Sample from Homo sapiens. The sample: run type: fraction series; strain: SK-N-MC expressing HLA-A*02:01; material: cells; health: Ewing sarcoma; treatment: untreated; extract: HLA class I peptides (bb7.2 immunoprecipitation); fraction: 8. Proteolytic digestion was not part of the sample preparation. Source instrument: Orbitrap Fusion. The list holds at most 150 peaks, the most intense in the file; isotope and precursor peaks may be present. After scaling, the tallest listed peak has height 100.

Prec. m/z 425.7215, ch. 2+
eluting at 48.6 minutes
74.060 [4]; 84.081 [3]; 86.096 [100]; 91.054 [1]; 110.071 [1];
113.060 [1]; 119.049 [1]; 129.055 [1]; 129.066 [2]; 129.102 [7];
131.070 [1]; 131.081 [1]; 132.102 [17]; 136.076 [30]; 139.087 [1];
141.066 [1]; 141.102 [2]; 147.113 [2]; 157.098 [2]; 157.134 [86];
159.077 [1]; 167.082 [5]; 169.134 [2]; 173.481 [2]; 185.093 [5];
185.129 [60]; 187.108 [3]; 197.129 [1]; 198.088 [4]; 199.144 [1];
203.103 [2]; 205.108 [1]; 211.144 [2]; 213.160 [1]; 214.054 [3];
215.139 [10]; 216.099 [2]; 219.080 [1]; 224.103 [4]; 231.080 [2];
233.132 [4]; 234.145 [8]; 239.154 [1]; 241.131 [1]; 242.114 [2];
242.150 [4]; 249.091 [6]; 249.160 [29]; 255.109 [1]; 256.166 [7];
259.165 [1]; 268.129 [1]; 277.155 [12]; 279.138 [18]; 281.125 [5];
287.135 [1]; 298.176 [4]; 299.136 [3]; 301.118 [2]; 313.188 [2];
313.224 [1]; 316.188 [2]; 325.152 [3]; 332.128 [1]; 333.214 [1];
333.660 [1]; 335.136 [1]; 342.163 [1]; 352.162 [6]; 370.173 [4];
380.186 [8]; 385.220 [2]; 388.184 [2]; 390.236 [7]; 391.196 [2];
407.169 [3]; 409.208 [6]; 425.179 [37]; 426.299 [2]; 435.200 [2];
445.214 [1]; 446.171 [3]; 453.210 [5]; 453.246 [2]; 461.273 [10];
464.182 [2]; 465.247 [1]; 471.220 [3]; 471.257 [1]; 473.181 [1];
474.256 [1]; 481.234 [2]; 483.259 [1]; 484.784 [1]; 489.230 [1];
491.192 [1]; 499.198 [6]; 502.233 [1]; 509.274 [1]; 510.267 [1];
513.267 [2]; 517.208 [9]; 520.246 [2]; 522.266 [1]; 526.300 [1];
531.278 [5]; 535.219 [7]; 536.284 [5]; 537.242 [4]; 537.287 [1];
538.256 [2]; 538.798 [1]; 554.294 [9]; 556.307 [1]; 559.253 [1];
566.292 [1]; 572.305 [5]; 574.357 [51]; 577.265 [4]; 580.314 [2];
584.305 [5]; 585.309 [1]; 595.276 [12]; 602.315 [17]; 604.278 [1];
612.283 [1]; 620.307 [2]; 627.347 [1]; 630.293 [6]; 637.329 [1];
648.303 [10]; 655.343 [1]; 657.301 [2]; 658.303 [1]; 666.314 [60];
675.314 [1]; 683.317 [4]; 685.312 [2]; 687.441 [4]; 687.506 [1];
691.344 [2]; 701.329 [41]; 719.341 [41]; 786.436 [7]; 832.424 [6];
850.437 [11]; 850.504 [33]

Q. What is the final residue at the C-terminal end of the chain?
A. L/I (leucine or isoleucine).

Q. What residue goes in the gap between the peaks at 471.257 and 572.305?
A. The residue mass of threonine (T) is 101.048, which matches the gap of 101.048.

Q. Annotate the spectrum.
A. 132.102 is y1 +I; 279.138 is y2 +M(+15.99); 380.186 is y3 +T; 481.234 is y4 +T; 538.256 is y5 +G; 595.276 is y6 +G; 666.314 is y7 +A; 185.129 is b2 +AL; 256.166 is b3 +A; 313.188 is b4 +G; 471.257 is b6 +GT; 572.305 is b7 +T; 719.341 is b8 +M(+15.99); 215.139 is y2-CH4SO; 316.188 is y3-CH4SO; 474.256 is y5-CH4SO; 520.246 is y5-H2O; 531.278 is y6-CH4SO; 577.265 is y6-H2O; 602.315 is y7-CH4SO; 648.303 is y7-H2O; 453.246 is b6-H2O; 554.294 is b7-H2O; 655.343 is b8-CH4SO; 701.329 is b8-H2O; 157.134 is a2; 691.344 is a8; 850.437 is precursor; 129.066 is int. AG; 131.081 is int. GT-CO; 141.066 is int. GT-H2O; 159.077 is int. GT; 185.093 is int. TT-H2O; 198.088 is int. GGT-H2O; 203.103 is int. TT; 216.099 is int. GGT; 231.080 is int. TM(+15.99)-H2O; 242.150 is int. LAG; 249.091 is int. TM(+15.99); 287.135 is int. AGGT; 74.060 is immonium T; 86.096 is immonium L/I

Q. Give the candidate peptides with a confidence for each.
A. ALAGGTTM(+15.99)I
Confidence in the match: 99%
Also possible: -

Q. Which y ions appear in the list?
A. y1, y2, y3, y4, y5, y6 and y7.

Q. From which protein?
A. Dihydropyrimidinase-related protein 2 (DPYSL2, Q16555), residues 96 to 104 (other genes whose proteins hold it: 2).

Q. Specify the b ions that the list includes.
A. b2, b3, b4, b6, b7 and b8.